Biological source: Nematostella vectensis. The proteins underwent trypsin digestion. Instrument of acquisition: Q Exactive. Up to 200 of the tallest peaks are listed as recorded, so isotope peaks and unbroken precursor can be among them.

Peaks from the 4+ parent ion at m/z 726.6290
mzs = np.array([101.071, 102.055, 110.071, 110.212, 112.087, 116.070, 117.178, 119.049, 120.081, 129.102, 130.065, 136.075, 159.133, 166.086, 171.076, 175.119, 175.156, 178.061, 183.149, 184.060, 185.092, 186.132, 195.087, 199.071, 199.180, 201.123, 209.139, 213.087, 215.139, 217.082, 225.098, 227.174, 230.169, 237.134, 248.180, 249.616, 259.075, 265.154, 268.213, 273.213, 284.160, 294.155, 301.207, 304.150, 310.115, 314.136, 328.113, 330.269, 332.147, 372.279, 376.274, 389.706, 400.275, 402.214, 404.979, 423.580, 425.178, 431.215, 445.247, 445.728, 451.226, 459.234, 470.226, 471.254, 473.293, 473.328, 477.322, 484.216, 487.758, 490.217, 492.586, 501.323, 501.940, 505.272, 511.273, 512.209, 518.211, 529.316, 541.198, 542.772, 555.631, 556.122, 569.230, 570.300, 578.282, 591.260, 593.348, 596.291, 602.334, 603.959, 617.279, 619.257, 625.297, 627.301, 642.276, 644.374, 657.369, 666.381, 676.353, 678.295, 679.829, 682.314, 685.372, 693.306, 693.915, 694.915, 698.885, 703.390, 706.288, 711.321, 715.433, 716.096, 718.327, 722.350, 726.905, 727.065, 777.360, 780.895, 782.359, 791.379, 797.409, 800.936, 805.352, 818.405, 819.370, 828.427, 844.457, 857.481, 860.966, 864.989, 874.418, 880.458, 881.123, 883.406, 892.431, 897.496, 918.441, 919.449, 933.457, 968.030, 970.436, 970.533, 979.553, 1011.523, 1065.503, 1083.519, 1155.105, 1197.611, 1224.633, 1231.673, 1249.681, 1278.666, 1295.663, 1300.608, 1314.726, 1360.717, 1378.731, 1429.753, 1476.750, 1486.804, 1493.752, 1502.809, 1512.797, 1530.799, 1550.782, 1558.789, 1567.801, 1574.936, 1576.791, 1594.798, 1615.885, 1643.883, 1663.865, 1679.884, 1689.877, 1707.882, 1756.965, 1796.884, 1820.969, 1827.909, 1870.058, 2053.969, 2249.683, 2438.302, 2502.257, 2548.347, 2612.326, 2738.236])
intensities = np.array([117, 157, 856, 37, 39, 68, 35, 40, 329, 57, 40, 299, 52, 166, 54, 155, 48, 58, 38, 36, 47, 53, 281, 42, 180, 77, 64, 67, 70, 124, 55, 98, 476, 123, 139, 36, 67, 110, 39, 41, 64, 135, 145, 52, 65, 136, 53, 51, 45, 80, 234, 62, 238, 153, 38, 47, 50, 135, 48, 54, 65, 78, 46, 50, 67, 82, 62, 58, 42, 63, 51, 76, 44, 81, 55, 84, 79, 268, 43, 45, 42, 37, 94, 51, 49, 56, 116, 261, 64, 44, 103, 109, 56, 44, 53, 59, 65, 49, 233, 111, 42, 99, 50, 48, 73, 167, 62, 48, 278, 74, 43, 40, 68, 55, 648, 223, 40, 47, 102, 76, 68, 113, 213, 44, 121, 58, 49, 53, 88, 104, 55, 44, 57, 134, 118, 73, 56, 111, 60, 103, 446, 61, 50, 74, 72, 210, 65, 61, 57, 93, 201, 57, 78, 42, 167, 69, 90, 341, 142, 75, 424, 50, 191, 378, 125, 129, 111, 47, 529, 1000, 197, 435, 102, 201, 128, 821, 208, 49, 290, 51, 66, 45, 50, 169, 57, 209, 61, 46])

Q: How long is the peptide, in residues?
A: 22 amino acid residues.

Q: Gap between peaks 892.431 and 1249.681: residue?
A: Taking the difference yields 357.250, in agreement with lysine (K) with a TMT 6/10/11-plex tag, residue mass 357.258.

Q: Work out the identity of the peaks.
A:
* 166.086 = y1 +F
* 265.154 = y2 +V
* 402.214 = y3 +H
* 459.234 = y4 +G
* 596.291 = y5 +H
* 711.321 = y6 +D
* 782.359 = y7 +A
* 883.406 = y8 +T
* 970.436 = y9 +S
* 1083.519 = y10 +I
* 301.207 = b1 +[TMT6plex]-A
* 400.275 = b2 +V
* 529.316 = b3 +E
* 676.353 = b4 +M[Oxidation]
* 892.431 = b6 +TD
* 1249.681 = b7 +K[TMT6plex]
* 1378.731 = b8 +E
* 1493.752 = b9 +D
* 1594.798 = b10 +T
* 1707.882 = b11 +L
* 1820.969 = b12 +I
* 2502.257 = b19
* 880.458 = b20 3+ +H
* 693.306 = y6-H2O
* 1065.503 = y10-H2O
* 828.427 = b6-CH4SO
* 874.418 = b6-H2O
* 1231.673 = b7-H2O
* 1314.726 = b8-CH4SO
* 1360.717 = b8-H2O
* 1429.753 = b9-CH4SO
* 1530.799 = b10-CH4SO
* 1576.791 = b10-H2O
* 1643.883 = b11-CH4SO
* 1689.877 = b11-H2O
* 1756.965 = b12-CH4SO
* 1870.058 = b13-CH4SO
* 273.213 = a1
* 372.279 = a2
* 501.323 = a3
* 1679.884 = a11
* 195.087 = internal-HG
* 199.071 = internal-TD-H2O
* 199.180 = internal-LI-CO
* 201.123 = internal-IS
* 209.139 = internal-HV-CO
* 215.139 = internal-TL
* 217.082 = internal-TD
* 227.174 = internal-LI
* 237.134 = internal-HV
* 294.155 = internal-GHV
* 310.115 = internal-DHG
* 332.147 = internal-HGH
* 425.178 = internal-TADH
* 431.215 = internal-HGHV
* 473.293 = internal-DK[TMT6plex]
* 602.334 = internal-DK[TMT6plex]E
* 102.055 = Imm-E
* 110.071 = Imm-H
* 120.081 = Imm-F
* 230.169 = tag ion

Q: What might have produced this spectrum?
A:
  [TMT6plex]-AVEM[Oxidation]TDK[TMT6plex]EDTLIISTADHGHVF, probability 98%

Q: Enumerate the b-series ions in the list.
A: b1, b2, b3, b4, b6, b7, b8, b9, b10, b11, b12, b19 and b20.

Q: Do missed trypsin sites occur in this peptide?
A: Number missed: 1, directly after K7.

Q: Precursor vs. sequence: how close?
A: +2.8 ppm, based on a calculated m/z of 726.6270.

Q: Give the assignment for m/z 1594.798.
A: You are looking at b10 at m/z 1594.798, which corresponds to the first 10 residues (AVEMTDKEDT), charge 1+.